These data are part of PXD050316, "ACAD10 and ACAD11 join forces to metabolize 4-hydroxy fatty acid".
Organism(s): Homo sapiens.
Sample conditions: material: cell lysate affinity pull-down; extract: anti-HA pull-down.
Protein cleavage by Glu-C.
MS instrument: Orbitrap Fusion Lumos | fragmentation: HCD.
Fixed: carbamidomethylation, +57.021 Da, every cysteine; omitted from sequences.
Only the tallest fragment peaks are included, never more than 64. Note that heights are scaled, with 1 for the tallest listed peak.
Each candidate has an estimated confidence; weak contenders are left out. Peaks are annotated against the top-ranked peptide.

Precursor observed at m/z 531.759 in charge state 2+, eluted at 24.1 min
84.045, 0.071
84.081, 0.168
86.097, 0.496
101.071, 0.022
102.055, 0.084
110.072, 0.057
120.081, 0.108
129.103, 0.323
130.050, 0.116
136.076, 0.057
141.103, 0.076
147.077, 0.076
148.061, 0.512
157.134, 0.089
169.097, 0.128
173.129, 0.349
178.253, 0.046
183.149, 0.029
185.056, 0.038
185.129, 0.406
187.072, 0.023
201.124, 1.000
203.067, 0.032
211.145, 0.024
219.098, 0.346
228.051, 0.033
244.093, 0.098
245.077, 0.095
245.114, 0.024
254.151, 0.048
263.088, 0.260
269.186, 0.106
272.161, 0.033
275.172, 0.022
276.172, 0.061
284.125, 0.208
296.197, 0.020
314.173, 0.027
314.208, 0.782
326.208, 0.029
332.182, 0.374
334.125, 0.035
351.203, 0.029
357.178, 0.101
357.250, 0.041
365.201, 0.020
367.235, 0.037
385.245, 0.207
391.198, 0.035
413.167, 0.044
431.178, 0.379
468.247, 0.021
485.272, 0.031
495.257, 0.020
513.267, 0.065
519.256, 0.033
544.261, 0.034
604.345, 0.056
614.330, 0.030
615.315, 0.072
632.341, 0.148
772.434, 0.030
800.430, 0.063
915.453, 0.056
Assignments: 148.061 [y1 +E]; 263.088 [y2 +D]; 334.125 [y3 +A]; 431.178 [y4 +P]; 544.261 [y5 +L]; 276.172 [b2 +FK]; 391.198 [b3 +D]; 519.256 [b4 +Q]; 632.341 [b5 +L]; 365.201 [b6²⁺ +P]; 800.430 [b7 +A]; 915.453 [b8 +D]; 130.050 [y1-H2O]; 245.077 [y2-H2O]; 413.167 [y4-H2O]; 614.330 [b5-H2O]; 615.315 [b5-NH3]; 604.345 [a5]; 772.434 [a7]; 284.125 [PAD internal]; 357.178 [DQL internal]; 485.272 [KDQL internal]; 84.045 [imm. E-H2O]; 84.081 [imm. K-NH3]; 86.097 [imm. L/I]; 101.071 [imm. Q]; 102.055 [imm. E]; 120.081 [imm. F]
Peptide: FKDQLPADE (99%)
Modified residues: none; Elemental formula: C47H71N11O17; Bonds covered: 7 of 8; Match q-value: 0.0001; Protein: Stress-70 protein, mitochondrial (HSPA9, P38646); Protein positions: 599-607; Order not fixed by the main ion series: F1-K2